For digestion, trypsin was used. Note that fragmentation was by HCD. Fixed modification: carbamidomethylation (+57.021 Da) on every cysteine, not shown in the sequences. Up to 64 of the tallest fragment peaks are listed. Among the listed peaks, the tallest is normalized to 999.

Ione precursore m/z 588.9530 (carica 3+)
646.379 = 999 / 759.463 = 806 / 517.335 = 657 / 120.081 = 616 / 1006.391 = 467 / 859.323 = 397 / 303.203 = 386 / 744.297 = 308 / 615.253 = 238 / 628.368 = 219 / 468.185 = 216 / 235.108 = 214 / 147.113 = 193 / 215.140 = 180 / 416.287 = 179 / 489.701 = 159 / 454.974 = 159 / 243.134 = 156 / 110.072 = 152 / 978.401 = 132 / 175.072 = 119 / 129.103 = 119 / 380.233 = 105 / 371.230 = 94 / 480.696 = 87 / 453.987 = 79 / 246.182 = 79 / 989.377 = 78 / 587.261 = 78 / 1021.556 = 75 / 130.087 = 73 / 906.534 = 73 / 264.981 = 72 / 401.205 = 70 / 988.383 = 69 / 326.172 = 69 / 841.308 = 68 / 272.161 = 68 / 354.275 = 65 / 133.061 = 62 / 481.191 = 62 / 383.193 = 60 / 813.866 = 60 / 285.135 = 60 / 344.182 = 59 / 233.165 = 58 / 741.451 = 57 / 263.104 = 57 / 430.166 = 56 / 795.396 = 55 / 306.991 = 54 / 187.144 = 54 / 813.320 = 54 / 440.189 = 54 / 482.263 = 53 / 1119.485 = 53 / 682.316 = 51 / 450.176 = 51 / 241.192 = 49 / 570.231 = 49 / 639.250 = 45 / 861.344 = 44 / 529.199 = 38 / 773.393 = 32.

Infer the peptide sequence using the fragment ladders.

The neutral mass is 1763.837 Da for the 3+ precursor at m/z 588.9530.

The y ions, taken from the C-terminus, build up from water plus a proton (19.018):
y1 147.113: +128.095 = K
y2 246.182: +99.069 = V
y3 303.203: +57.021 = G
y4 416.287: +113.084 = L/I
y5 517.335: +101.048 = T
y6 646.379: +129.044 = E
y7 759.463: +113.084 = L/I
y8 906.534: +147.071 = F
y9 1021.556: +115.022 = a gap consistent with D
The gap from the last y ion to the whole peptide (MH+) is 743.29, which corresponds to an unresolved gap

From a start of one proton (1.007), the b ions read from the N-terminal end:
b 468.185: +467.178 = an unresolved gap
b 615.253: +147.068 = F
b 744.297: +129.044 = E
b 859.323: +115.026 = a gap consistent with D
b 1006.391: +147.068 = F
b 1119.485: +113.094 = L/I

Combined: [467.178 Da]FE[115.026 Da]FLETLGVK. These steps give only the mass of each gap. L is written for L/I.

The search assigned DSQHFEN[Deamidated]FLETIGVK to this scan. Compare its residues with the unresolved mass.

467.178: DSQH, 467.176 by calculation
115.026: N[Deamidated], 115.027 by calculation
Total: 1763.837 Da calculated, 1763.837 Da from the precursor.

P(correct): 99%
Assignments: 110.072: H immonium, 120.081: F immonium, 129.103: y1-H2O, 130.087: y1-NH3, 147.113: y1, 175.072: a2, 187.144: int(TI-CO), 215.140: int(TI), 235.108: int(N[Deamidated]F-CO), 243.134: int(LE), 246.182: y2, 263.104: int(N[Deamidated]F), 272.161: int(TIG), 285.135: int(HF), 303.203: y3, 326.172: int(LET-H2O), 344.182: int(LET), 371.230: y7-H2O++, 380.233: y7++, 401.205: int(ETIG), 416.287: y4, 430.166: b7++, 440.189: a4, 450.176: b4-H2O, 468.185: b4, 517.335: y5, 587.261: a5, 615.253: b5, 628.368: y6-H2O, 646.379: y6, 741.451: y7-H2O, 744.297: b6, 759.463: y7, 841.308: b7-H2O, 859.323: b7, 906.534: y8, 978.401: a8, 988.383: b8-H2O, 1006.391: b8, 1021.556: y9, 1119.485: b9